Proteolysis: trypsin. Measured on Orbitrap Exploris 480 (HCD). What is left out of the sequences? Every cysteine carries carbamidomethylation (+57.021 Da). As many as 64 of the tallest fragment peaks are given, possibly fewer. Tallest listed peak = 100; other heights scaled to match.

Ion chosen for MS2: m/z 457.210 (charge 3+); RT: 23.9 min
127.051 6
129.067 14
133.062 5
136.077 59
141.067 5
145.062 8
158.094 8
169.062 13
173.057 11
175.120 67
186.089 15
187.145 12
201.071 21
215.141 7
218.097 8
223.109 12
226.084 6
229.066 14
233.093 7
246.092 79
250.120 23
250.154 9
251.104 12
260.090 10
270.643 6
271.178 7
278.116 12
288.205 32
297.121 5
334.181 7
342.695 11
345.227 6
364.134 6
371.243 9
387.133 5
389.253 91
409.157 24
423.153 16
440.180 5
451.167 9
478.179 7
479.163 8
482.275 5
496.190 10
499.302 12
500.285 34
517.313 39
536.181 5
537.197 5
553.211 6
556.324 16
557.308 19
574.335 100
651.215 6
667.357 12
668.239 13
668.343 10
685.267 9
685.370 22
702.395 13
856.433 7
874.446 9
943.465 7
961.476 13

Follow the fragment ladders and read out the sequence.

Precursor neutral mass is 1368.608 Da (m/z 457.210, charge state 3+).

y ladder, starting at 19.018 for water plus a proton, read from the C-terminus:
y1 175.120: +156.102 = R
y2 288.205: +113.085 = L/I
y3 389.253: +101.048 = T
y4 517.313: +128.060 = Q
y5 574.335: +57.022 = G
y6 702.395: +128.060 = Q
y8 874.446: +172.051 = tentatively D + G, order unknown
y9 961.476: +87.030 = S
MH+ - last y ion: 408.14 = a gap of unknown composition

b series (read from the N-terminus; start 1.007, a proton):
b2 246.092: +245.085 = tentatively M + N, order unknown
b3 409.157: +163.065 = Y
b4 496.190: +87.033 = S
b5 553.211: +57.021 = G
b6 668.239: +115.028 = D

From these steps alone: (245.085 Da)YSGDQGQTLR. Mass does not tell L from I, so L stands for either.

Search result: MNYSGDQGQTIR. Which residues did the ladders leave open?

- MN: calculated 245.083, observed 245.085
Total: 1368.609 Da calculated, 1368.608 Da from the precursor.

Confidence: 99%
Assigned peaks: [(127.051, "internal SG-H2O"), (136.077, "Y immonium"), (145.062, "internal SG"), (158.094, "y1-NH3+"), (173.057, "internal GD"), (175.120, "y1+"), (186.089, "internal QG"), (187.145, "internal TI-CO"), (215.141, "internal TI"), (218.097, "a2+"), (223.109, "internal YS-CO"), (229.066, "b2-NH3+"), (233.093, "internal YS-H2O"), (246.092, "b2+"), (250.120, "internal NY-CO"), (250.154, "y4-H2O++"), (251.104, "internal YS"), (260.090, "internal SGD"), (271.178, "y2-NH3+"), (278.116, "internal NY"), (288.205, "y2+"), (342.695, "y6-H2O++"), (371.243, "y3-H2O+"), (389.253, "y3+"), (409.157, "b3+"), (423.153, "internal YSGD"), (478.179, "b4-H2O+"), (479.163, "b4-NH3+"), (496.190, "b4+"), (499.302, "y4-H2O+"), (500.285, "y4-NH3+"), (517.313, "y4+"), (536.181, "b5-NH3+"), (553.211, "b5+"), (556.324, "y5-H2O+"), (557.308, "y5-NH3+"), (574.335, "y5+"), (651.215, "b6-NH3+"), (668.239, "b6+"), (685.370, "y6-NH3+"), (702.395, "y6+"), (856.433, "y8-H2O+"), (874.446, "y8+"), (943.465, "y9-H2O+"), (961.476, "y9+")]